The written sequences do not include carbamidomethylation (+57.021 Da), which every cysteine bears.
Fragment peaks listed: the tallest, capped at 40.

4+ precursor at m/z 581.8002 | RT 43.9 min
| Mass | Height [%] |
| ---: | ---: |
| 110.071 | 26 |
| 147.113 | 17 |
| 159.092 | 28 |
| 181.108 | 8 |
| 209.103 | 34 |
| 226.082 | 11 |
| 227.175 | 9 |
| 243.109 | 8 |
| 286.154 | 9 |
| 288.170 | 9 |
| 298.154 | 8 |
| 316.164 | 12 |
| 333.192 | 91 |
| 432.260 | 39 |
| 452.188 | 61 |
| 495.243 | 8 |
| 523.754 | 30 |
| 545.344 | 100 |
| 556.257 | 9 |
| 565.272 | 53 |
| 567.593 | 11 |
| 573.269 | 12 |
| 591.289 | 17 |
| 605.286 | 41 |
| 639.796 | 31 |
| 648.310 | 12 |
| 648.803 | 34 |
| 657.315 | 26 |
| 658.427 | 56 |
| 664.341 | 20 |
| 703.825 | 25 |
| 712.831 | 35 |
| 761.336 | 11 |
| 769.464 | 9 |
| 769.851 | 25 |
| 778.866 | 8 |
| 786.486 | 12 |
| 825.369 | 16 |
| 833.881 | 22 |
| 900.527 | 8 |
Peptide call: HANELVSTHGYSQNQILVWK
Match confidence: confident, 99%
Modified residues: none
Monoisotopic mass: 2323.1709 Da
Mass error: +0.3 ppm
Bonds covered: 15 of 19
Protein: Fizzy-related protein homolog (FZR1, Q9UM11)
Residues whose order the peaks leave open: H1-A2, N3-E4, S7-H9
Marked peaks: imm. H = 110.071; y1 = 147.113; imm. W = 159.092; a2 = 181.108; b2 = 209.103; internal IL = 227.175; internal QN = 243.109; internal VW = 286.154; y2-NH3 = 316.164; y2 = 333.192; y3 = 432.260; b4 = 452.188; b9 2+ = 495.243; b10 2+ = 523.754; y4 = 545.344; b15 3+ = 556.257; b5 = 565.272; b11 2+ = 605.286; b12-H2O 2+ = 639.796; b12 2+ = 648.803; y5 = 658.427; b6 = 664.341; b13-H2O 2+ = 703.825; b13 2+ = 712.831; b14-NH3 2+ = 761.336; y6-NH3 = 769.464; b14 2+ = 769.851; y6 = 786.486; b15-NH3 2+ = 825.369; b15 2+ = 833.881; y7 = 900.527

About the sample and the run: Organism: Homo sapiens. Cleavage enzyme: trypsin. Dissociation method: HCD.